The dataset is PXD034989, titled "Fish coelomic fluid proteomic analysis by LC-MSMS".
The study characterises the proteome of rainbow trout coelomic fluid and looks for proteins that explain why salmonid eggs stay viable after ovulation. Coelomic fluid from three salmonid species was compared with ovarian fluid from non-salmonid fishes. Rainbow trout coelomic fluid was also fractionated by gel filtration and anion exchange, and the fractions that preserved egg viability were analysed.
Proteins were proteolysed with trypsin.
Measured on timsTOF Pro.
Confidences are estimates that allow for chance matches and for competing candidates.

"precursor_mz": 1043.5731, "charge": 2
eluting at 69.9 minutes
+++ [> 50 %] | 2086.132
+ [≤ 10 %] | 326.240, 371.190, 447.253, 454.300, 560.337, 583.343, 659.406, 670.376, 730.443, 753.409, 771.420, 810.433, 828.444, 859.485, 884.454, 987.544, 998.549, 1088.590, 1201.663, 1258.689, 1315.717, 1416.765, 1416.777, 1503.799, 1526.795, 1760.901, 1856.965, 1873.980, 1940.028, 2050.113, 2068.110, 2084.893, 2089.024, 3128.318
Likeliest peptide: VLLQESTGGITQEAVLSNVK
P(correct): 0.99
Next best: none
Modifications: none; Mass error: -0.0 ppm; Explained intensity: 89%; Precursor neutral mass: 2085.132 Da
Assigned peaks: b3 at 326.240; int. LQE at 371.190; y4 at 447.253; b4 at 454.300; y5 at 560.337; b5 at 583.343; y6 at 659.406; b6 at 670.376; y7 at 730.443; b7-H2O at 753.409; b7 at 771.420; b8-H2O at 810.433; b8 at 828.444; y8 at 859.485; y9 at 987.544; b10 at 998.549; y10 at 1088.590; y12 at 1258.689; y13 at 1315.717; y14 at 1416.765; y15 at 1503.799; b15 at 1526.795; y17 at 1760.901; y18-NH3 at 1856.965; y18 at 1873.980; b19 at 1940.028; p at 2086.132